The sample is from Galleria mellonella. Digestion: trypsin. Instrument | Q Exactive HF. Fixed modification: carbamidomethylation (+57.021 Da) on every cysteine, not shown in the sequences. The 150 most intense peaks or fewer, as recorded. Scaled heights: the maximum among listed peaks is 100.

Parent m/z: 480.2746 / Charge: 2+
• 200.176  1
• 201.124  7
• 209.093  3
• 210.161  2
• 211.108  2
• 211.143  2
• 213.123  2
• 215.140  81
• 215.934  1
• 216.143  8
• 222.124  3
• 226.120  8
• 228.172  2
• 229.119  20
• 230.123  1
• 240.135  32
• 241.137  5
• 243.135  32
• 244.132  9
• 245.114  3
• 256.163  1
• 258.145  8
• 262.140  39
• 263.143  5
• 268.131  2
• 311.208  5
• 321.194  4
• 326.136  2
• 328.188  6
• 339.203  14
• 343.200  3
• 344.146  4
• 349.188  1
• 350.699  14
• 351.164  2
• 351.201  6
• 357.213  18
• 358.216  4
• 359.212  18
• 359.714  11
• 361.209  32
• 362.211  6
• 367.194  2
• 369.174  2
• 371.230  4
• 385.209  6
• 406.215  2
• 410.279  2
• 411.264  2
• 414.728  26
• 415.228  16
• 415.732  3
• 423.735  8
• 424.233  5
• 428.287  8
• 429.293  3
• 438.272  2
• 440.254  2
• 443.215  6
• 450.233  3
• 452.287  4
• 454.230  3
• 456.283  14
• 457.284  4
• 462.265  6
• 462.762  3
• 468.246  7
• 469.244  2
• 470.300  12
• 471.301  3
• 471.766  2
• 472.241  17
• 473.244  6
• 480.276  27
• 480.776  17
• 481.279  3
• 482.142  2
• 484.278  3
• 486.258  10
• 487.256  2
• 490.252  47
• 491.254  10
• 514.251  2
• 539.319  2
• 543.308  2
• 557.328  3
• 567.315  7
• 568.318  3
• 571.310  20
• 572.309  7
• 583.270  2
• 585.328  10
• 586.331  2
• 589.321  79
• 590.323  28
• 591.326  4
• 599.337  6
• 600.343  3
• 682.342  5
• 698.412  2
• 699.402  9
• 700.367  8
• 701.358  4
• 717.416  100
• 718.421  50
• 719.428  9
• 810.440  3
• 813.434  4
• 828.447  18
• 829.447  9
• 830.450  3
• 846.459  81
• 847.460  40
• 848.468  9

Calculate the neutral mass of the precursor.
958.535 Da [(m/z − 1.00728) × 2].

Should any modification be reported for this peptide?
No.

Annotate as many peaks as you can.
717.416 (y6) | 215.140 (a2) | 846.459 (y7) | 589.321 (y5) | 718.421 (y6 isotope) | 490.252 (y4) | 847.460 (y7 isotope) | 262.140 (y2) | 243.135 (b2) | 240.135 (int EK-H2O) | 361.209 (y3) | 590.323 (y5 isotope) | 480.276 (prec++) | 414.728 (y7-H2O++) | 571.310 (y5-H2O) | 229.119 (int VE) | 828.447 (y7-H2O) | 357.213 (int EKV) | 359.212 (y6++) | 472.241 (y4-H2O) | 480.776 (prec++ isotope) | 415.228 (y7-H2O++ isotope) | 350.699 (y6-NH3++) | 456.283 (int KVEV) | 339.203 (int EKV-H2O) | 470.300 (b4) | 359.714 (y6++ isotope) | 491.254 (y4 isotope) | 486.258 (int EKVE) | 719.428 (y6 2nd isotope) | 699.402 (y6-H2O) | 848.468 (y7 2nd isotope) | 829.447 (y7-H2O isotope) | 244.132 (y2-H2O) | 258.145 (int EK) | 423.735 (y7++) | 216.143 (a2 isotope) | 201.124 (int VE-CO) | 572.309 (y5-H2O isotope) | 473.244 (y4-H2O isotope) | 328.188 (int VEV) | 443.215 (int VEVD) | 362.211 (y3 isotope) | 351.201 (y6-NH3++ isotope) | 599.337 (b5) | 424.233 (y7++ isotope) | 263.143 (y2 isotope) | 241.137 (int EK-H2O isotope) | 371.230 (b3) | 457.284 (int KVEV isotope) | 452.287 (b4-H2O) | 813.434 (b7) | 344.146 (int EVD) | 358.216 (int EKV isotope) | 591.326 (y5 2nd isotope) | 415.732 (y7-H2O++ 2nd isotope) | 343.200 (y3-H2O) | 245.114 (y2-NH3) | 481.279 (prec++ 2nd isotope) | 600.343 (b5 isotope) | 830.450 (y7-H2O 2nd isotope) | 471.301 (b4 isotope) | 228.172 (int KV) | 326.136 (int EVD-H2O) | 211.108 (int VE-H2O) | 698.412 (b6) | 471.766 (prec-NH3++) | 230.123 (int VE isotope) | 200.176 (int KV-CO)

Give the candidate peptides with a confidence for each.
IEKVEVDK
Confidence: confident, 99%

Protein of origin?
Acidic juvenile hormone-suppressible protein 1 (LOC113516266, A0ABM3N002), residues 459 to 466 (other genes whose proteins hold it: 1).

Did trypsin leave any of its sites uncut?
Count: 1. Location: after K3.

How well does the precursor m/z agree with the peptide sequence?
Calculated m/z 480.2740 implies an error of +1.2 ppm.